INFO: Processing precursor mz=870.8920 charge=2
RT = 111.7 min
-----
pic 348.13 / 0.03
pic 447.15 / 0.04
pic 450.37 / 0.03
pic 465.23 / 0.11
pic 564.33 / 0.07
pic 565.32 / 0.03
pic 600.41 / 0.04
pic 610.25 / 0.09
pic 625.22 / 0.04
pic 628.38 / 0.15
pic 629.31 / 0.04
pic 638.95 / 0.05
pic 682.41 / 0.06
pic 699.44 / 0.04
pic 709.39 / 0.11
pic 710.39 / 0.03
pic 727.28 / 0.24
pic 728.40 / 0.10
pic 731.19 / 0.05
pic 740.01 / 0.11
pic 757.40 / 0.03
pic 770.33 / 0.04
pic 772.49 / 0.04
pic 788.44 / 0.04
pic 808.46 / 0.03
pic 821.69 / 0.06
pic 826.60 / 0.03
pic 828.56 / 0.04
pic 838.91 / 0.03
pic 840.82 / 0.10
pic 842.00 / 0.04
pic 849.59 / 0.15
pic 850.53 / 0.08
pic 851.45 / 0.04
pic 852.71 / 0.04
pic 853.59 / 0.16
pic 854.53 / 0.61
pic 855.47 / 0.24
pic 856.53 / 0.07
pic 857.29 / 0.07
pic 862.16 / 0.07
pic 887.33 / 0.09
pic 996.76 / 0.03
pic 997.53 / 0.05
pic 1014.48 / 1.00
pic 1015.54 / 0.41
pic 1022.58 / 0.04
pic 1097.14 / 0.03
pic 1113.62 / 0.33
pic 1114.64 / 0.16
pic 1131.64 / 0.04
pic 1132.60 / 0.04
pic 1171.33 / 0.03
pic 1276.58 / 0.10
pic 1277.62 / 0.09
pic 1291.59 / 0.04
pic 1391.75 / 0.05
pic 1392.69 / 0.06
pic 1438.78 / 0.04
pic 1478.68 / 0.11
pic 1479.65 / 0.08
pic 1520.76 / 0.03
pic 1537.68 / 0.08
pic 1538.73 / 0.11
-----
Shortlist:
1. VYSDYVC(cam)PFC(cam)FVGK, probability 99%
Modifications: carbamidomethylation on C7 and carbamidomethylation on C10
Explained intensity: 73%
Cleavages seen: 11 of 13
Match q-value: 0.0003
Taxon: Bacillus subtilis
Precursor neutral mass: 1739.769 Da
Peaks accounted for: 447.15 = b4-H2O, 450.37 = y4, 465.23 = b4, 600.41 = a5, 610.25 = y5 or b5-H2O, 628.38 = b5, 629.31 = b5 13C, 638.95 = y10++, 699.44 = a6, 709.39 = b6-H2O, 710.39 = b6-H2O 13C, 727.28 = b6, 728.40 = b6 13C, 740.01 = y12++, 757.40 = y6, 854.53 = y7, 855.47 = y7 13C, 887.33 = b7, 997.53 = y8-NH3, 1014.48 = y8, 1015.54 = y8 13C, 1113.62 = y9, 1114.64 = y9 13C, 1131.64 = b9, 1276.58 = y10, 1277.62 = y10 13C, 1291.59 = b10, 1391.75 = y11, 1438.78 = b11, 1478.68 = y12, 1479.65 = y12 13C, 1537.68 = b12

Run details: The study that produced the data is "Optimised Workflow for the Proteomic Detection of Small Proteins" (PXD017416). Sample organism: Bacillus subtilis subsp. subtilis str. 168. Experimental condition: strain: 168 trp+; material: cells; extract: Lys-C digest; method: LTQ Orbitrap Elite, CID. Fragmentation was done with CID. Expect fragment mass errors of up to 0.5 m/z.